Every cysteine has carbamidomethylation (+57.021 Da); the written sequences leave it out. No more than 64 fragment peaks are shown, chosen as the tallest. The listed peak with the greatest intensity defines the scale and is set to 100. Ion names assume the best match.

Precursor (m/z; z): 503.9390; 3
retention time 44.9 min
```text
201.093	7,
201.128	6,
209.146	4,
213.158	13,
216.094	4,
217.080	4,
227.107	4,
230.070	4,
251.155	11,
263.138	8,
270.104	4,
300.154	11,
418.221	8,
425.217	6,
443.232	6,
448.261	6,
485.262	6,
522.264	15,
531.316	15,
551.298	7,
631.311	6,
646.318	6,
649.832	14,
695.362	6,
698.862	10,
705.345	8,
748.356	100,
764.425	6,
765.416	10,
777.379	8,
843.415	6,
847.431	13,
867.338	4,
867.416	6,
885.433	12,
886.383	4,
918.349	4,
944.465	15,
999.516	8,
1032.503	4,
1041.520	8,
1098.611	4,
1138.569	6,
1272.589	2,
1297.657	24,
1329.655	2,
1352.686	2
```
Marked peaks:
* 748.36 = y6
* 1297.66 = y11
* 522.26 = y4
* 213.16 = b2
* 885.43 = y7
* 300.15 = internal-VAE
* 698.86 = y12++
* 867.42 = y7-H2O
* 425.22 = y3
Putative IDs:
1. LVAEVLHPEPYSR	99%
PTMs: none
Calculated mass: 1508.7987 Da
Error: -2.4 ppm
Matched intensity: 43%
Bond coverage: 6 of 12
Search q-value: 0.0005
Residues the ladder does not order: A3-L6, P8-E9, Y11-R13

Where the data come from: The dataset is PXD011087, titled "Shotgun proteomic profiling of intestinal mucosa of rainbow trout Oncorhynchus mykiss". Source organism: Oncorhynchus mykiss. Experimental condition: material: posterior intestinal mucosa; treatment: Yersinia ruckeri biotype 1 (CSF007-82) bath exposure; time: 3 days post exposure; extract: FASP tryptic digest. Cleavage enzyme: trypsin. Acquisition instrument: TripleTOF 5600.